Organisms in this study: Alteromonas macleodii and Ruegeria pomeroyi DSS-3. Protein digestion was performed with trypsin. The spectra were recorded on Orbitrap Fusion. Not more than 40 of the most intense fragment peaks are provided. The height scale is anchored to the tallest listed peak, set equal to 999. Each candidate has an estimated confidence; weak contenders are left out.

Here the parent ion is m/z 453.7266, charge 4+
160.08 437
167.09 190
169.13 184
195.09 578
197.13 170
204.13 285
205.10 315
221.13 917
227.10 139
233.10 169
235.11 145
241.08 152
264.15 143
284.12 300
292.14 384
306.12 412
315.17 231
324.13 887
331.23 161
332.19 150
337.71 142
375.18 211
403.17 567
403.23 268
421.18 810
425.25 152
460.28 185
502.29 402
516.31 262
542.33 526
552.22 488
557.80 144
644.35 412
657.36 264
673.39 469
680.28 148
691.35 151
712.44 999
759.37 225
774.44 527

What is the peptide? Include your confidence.
  HGEPMQEPGHPVLAQGK (99%)

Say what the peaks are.
167.09: a2 | 169.13: PV-CO internal | 195.09: b2 | 197.13: PV internal | 204.13: y2 | 227.10: EP internal | 284.12: GEP internal | 292.14: PGH internal | 306.12: b3-H2O | 315.17: y3-NH3 | 324.13: b3 | 332.19: y3 | 403.17: b4-H2O | 403.23: y4 | 421.18: b4 | 425.25: y8(2+) | 502.29: y10(2+) | 516.31: y5 | 552.22: b5 | 557.80: y11-H2O(2+) | 680.28: b6 | 712.44: y7
Apparently also in the isolation window: MTNVELAK [z=2] - 233.10: b2 | 331.23: y3 | 460.28: y4 | 673.39: y6 | 759.37: b7 | 774.44: y7